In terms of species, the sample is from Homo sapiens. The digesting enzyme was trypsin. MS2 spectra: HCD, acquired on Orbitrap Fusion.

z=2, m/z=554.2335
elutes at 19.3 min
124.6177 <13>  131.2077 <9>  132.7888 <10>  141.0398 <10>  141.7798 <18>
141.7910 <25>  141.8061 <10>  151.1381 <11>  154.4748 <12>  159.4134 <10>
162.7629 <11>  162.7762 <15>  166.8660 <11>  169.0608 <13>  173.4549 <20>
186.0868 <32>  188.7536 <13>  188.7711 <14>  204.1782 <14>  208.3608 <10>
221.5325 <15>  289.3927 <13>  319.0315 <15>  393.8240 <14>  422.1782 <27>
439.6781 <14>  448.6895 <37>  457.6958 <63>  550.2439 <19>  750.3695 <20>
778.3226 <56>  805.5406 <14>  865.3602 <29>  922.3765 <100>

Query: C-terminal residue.
Residue: arginine (R).

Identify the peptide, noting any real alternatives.
GQGSGGNQC[Carbamidomethyl]SR (99%)

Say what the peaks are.
b2-NH3 169.0608 | b2 186.0868 | y3 422.1782 | y4 550.2439 | y7 778.3226 | y8 865.3602 | y9 922.3765

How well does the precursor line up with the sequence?
With a calculated m/z of 554.2334, the error comes to +0.1 ppm.